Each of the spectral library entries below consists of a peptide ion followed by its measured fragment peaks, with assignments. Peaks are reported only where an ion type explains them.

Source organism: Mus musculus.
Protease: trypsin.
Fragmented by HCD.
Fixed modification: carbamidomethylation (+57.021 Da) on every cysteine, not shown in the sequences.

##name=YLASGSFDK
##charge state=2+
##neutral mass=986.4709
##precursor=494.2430
Ion m/z & intensity & Annotation \\
120.080 & 3 & imm F \\
129.102 & 5 & y(1)-H2O \\
130.086 & 3 & y(1)-NH3 \\
136.076 & 100 & imm Y \\
145.061 & 1 & internal SG \\
147.113 & 6 & y(1) \\
157.133 & 2 & internal LA-CO \\
159.076 & 1 & internal AS \\
185.129 & 1 & internal LA \\
244.129 & 2 & y(2)-H2O \\
249.160 & 64 & a(2) \\
262.140 & 12 & y(2) \\
263.102 & 2 & internal FD \\
277.155 & 15 & b(2) \\
303.130 & 3 & internal ASGS \\
348.191 & 1 & b(3) \\
350.135 & 2 & internal SFD \\
391.199 & 1 & y(3)-H2O \\
407.155 & 2 & internal GSFD \\
409.207 & 8 & y(3) \\
496.240 & 5 & y(4) \\
553.260 & 9 & y(5) \\
622.281 & 2 & y(6)-H2O \\
640.292 & 20 & y(6) \\
693.321 & 5 & y(7)-H2O \\
711.330 & 61 & y(7) \\
824.414 & 11 & y(8) \\
//
Chance of being right: 0.99